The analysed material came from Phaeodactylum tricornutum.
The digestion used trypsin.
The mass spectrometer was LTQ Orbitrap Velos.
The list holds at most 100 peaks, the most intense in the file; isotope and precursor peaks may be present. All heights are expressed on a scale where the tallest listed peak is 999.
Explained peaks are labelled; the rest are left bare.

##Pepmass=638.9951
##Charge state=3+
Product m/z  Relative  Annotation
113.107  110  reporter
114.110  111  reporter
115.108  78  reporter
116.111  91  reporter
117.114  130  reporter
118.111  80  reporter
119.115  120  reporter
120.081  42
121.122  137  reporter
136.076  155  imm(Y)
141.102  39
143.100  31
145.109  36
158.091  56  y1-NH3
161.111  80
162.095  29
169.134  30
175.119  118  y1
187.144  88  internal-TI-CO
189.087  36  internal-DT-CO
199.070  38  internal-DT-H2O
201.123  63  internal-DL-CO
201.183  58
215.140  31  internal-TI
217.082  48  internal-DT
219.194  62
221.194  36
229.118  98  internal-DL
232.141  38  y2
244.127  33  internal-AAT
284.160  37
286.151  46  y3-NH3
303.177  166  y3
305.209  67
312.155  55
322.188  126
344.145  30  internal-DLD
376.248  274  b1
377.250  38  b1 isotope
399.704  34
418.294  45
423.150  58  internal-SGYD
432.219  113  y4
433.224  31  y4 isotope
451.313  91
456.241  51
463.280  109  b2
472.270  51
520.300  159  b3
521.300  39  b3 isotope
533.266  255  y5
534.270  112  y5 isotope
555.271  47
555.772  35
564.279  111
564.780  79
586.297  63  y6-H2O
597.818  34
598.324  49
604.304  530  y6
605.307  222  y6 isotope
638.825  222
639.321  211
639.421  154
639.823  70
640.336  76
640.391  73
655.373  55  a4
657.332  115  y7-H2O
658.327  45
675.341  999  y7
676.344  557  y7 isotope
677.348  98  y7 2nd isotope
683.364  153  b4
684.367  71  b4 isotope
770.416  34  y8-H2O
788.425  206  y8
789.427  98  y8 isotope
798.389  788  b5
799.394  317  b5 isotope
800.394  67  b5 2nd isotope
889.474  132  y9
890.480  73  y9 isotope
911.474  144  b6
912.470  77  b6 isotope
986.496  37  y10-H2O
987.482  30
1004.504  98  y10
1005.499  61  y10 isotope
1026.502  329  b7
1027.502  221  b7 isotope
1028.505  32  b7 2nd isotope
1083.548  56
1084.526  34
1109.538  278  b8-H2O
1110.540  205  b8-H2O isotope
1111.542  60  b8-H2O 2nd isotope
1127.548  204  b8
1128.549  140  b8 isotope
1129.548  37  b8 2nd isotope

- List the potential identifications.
  (itraq8)-ASGYDLDTIAATEAGR, 0.99

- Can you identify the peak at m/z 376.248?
  The identity of the m/z 376.248 peak is b1: the first residue (A), charge 1+.

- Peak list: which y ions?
  y1, y2, y3, y4, y5, y6, y7, y8, y9 and y10.